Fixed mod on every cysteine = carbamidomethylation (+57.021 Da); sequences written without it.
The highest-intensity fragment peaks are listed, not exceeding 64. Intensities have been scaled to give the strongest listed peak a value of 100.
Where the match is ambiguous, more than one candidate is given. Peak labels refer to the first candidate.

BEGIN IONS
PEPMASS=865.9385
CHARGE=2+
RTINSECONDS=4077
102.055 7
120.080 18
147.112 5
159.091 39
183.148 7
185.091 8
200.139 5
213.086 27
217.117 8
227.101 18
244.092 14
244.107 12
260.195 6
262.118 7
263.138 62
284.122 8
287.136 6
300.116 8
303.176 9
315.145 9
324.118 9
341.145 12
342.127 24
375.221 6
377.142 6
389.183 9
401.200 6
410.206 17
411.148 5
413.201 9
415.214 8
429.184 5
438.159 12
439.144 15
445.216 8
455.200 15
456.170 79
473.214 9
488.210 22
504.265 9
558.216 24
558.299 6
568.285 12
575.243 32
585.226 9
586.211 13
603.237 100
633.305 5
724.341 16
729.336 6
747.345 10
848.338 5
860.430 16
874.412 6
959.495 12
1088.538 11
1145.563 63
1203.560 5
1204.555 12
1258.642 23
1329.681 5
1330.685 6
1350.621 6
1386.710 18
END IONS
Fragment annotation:
y1 +K: 147.112
y2 +L: 260.195
y3 +D: 375.221
y4 +E: 504.265
y5 +E: 633.305
y6 +N: 747.345
y7 +L: 860.430
y8 +V: 959.495
y9 +E: 1088.538
y10 +G: 1145.563
y11 +I: 1258.642
y12 +A: 1329.681
y13 +G: 1386.710
b5: 473.214
y6-H2O: 729.336
b5-H2O: 455.200
b6-H2O: 568.285
a5: 445.216
int WGA: 315.145
imm E: 102.055
imm W: 159.091
y12 isotope: 1330.685
Putative IDs:
1. GTWGAIGEVLNEEDLK 0.99
Modified residues: none
Chemical formula: C76H119N19O27
Theoretical neutral mass: 1729.8523 Da
Error: +5.9 ppm
Intensity explained: 30%
Backbone bonds with an ion: 13 of 15
Precursor neutral mass: 1729.862 Da

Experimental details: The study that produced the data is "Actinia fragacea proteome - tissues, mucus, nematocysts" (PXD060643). The sample was taken from Actinia fragacea. The sample: extract: SDT buffer protein extract, trypsin digest. Proteolytic enzyme: trypsin. Data acquired on Q Exactive HF.